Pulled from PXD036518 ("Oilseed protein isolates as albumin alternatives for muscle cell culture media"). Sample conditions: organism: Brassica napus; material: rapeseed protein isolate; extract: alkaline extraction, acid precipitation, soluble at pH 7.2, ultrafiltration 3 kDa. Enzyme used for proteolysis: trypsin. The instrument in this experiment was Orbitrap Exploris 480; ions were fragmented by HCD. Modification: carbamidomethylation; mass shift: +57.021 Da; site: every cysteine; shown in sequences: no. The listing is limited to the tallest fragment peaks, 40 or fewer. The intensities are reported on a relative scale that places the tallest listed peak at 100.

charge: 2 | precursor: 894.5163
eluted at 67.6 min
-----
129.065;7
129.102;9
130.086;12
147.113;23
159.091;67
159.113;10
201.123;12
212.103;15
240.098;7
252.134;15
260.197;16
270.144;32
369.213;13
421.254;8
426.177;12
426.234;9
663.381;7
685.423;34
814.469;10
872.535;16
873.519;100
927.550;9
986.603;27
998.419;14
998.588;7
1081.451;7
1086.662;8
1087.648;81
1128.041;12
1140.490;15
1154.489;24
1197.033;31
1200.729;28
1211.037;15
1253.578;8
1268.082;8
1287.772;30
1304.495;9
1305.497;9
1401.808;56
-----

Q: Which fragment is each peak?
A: 201.123 is b2, 270.144 is b3-H2O, 369.213 is b4-H2O, 421.254 is y3, 663.381 is y5, 873.519 is y7, 986.603 is y8, 1087.648 is y9, 1200.729 is y10, 1287.772 is y11, 1401.808 is y12

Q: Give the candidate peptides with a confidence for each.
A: VTSVNSLTLPILQ[Deamidated]FVR
Reliability: almost certain

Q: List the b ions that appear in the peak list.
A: b2.

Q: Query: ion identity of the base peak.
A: The peak at m/z 873.519 is y7: the last 7 residues (PILQFVR), charge 1+.

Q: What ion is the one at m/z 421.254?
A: The identity of the m/z 421.254 peak is y3: the last 3 residues (FVR), charge 1+.